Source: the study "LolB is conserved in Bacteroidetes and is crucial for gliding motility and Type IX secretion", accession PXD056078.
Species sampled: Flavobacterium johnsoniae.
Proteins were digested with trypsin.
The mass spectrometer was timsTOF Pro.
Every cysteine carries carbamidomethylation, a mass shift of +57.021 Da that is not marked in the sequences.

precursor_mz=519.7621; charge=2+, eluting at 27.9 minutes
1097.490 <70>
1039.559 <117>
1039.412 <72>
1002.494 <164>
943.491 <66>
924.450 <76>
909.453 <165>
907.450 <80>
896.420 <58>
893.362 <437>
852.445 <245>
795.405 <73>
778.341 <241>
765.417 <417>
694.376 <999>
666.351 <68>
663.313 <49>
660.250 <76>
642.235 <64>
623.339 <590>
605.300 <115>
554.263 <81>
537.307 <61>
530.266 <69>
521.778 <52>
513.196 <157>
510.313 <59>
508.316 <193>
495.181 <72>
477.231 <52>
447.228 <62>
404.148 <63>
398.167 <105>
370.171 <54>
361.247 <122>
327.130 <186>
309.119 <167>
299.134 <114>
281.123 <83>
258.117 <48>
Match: EGSAADFLTK
Chance of being right: 0.99
Calculated monoisotopic mass: 1037.5029 Da | Precursor mass error: +6.5 ppm | Bonds covered: 7 of 9 | Protein's organism: Flavobacterium johnsoniae
Peak identities: 361.247 = y3, 508.316 = y4, 623.339 = y5, 694.376 = y6, 765.417 = y7, 852.445 = y8, 909.453 = y9, 327.130 = b4-H2O, 398.167 = b5-H2O, 513.196 = b6-H2O, 660.250 = b7-H2O, 477.231 = internal DFLT